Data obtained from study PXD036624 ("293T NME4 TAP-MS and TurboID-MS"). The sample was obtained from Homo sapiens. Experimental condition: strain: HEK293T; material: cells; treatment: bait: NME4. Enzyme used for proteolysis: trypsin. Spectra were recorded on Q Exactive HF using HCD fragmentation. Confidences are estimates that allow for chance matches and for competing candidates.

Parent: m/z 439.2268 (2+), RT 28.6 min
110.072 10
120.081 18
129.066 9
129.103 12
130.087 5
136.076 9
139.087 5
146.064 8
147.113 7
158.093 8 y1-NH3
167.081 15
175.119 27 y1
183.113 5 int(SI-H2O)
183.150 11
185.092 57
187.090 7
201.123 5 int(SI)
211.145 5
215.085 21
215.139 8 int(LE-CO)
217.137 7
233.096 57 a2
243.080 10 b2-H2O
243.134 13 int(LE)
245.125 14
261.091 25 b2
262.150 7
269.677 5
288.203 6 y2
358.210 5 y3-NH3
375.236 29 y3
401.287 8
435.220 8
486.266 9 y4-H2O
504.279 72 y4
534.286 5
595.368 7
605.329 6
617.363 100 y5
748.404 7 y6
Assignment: EMLESIR
Reliability: 99%
Theoretical neutral mass: 876.4375 Da | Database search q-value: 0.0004 | Taxon: Homo sapiens | Measured neutral mass: 876.439 Da | Order not shown by the fragments: none